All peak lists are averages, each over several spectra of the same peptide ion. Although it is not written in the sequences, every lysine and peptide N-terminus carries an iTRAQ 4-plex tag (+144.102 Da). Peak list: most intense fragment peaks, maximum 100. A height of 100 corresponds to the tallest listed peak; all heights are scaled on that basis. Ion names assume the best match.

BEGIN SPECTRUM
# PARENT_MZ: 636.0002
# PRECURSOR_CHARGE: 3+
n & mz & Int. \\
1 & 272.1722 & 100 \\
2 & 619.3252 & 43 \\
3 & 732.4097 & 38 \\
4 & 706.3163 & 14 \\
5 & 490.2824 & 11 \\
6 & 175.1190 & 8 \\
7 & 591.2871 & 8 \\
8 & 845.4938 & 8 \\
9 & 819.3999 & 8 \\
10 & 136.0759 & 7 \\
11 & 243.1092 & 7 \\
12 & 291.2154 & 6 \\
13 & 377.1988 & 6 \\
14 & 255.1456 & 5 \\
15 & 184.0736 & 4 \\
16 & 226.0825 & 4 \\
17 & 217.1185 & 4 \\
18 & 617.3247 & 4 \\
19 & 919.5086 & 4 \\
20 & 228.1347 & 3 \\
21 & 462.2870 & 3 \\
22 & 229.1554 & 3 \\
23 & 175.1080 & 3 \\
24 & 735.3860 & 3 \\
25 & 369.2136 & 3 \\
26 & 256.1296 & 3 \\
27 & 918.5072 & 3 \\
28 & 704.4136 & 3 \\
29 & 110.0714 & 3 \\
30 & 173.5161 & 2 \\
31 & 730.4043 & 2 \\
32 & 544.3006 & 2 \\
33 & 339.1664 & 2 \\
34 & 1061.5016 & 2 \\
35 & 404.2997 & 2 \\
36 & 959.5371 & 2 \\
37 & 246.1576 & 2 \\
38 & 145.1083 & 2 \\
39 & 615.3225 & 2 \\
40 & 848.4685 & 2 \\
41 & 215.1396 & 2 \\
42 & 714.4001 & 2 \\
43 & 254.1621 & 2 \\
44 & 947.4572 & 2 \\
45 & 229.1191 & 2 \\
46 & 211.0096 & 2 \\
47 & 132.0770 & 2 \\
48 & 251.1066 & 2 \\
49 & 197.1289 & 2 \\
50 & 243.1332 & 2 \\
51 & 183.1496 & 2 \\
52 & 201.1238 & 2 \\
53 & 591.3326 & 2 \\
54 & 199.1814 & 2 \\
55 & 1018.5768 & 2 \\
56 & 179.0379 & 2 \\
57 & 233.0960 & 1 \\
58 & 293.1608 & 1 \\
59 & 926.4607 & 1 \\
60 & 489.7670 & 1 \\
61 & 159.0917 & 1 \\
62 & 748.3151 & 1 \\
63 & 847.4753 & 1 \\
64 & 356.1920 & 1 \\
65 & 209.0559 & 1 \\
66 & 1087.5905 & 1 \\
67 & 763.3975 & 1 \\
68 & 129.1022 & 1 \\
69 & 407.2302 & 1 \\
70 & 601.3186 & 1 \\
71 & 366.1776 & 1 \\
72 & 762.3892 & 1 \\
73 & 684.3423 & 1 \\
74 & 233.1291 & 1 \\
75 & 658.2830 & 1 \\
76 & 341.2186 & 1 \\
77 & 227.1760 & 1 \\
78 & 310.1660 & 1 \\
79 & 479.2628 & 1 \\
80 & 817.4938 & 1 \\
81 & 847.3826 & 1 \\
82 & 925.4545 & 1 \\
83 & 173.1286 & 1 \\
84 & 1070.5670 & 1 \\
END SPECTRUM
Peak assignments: 175.1190 y1, 272.1722 y2, 591.2871 y5, 706.3163 y6, 819.3999 y7, 947.4572 y8, 1061.5016 y9, 246.1576 b1, 377.1988 b2, 490.2824 b3, 619.3252 b4, 732.4097 b5, 845.4938 b6, 959.5371 b7, 1087.5905 b8, 254.1621 y2-18, 255.1456 y2-17, 601.3186 b4-18, 714.4001 b5-18, 1070.5670 b8-17, 462.2870 a3, 591.3326 a4, 704.4136 a5, 817.4938 a6, 199.1814 int(LI-28), 201.1238 int(LD-28), 215.1396 int(LE-28), 227.1760 int(LI), 228.1347 int(IN), 229.1191 int(LD), 243.1092 int(NQ), 243.1332 int(LE), 341.2186 int(LIN), 356.1920 int(INQ), 145.1083 tag ion
Best match: TMLELINQLDGFDPR
Reliability: 99%
Modifications: only the fixed ones | Formula: C81[13C]3H136N21[15N]O26S | Monoisotopic mass: 1904.9788 Da | Residues whose order the peaks leave open: G11-D13

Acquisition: The material is from Plasmodium falciparum. Fragmentation method: HCD.